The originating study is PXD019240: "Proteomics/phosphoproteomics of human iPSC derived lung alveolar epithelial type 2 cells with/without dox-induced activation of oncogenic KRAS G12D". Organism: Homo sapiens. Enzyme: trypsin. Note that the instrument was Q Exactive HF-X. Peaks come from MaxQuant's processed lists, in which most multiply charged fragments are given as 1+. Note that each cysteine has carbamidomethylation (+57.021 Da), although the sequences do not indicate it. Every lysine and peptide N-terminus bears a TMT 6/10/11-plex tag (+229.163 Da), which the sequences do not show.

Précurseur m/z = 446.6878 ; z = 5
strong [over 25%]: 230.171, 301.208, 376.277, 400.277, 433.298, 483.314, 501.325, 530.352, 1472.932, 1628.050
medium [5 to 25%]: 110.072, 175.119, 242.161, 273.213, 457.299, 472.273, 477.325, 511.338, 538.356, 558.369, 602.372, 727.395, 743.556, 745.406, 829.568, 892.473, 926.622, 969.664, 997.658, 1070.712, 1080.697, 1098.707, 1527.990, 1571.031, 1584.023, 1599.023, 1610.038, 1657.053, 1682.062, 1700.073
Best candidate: AVTTPGKKGATPGK, almost certain
Calculated monoisotopic mass: 2228.4028 Da; Precursor error: -0.1 ppm; Intensity explained: 73%; Bond coverage: 9 of 13; Taxon: Homo sapiens; Measured neutral mass: 2228.403 Da; Stretches of unproven order: P5-G9
Explained peaks: y1 (376.28); y2 (433.30); y3 (530.35); y10 (1628.05); b1 (301.21); b2 (400.28); b3 (501.33); b4 (602.37); b9 (1527.99); b10 (1599.02); b11 (1700.07); y7-H2O (1098.71); y10-H2O (1610.04); b3-H2O (483.31); b11-H2O (1682.06); a1 (273.21); a10 (1571.03); internal GKKG (829.57); internal PGKKG (926.62); internal PGKKGA (997.66); tag ion (230.17)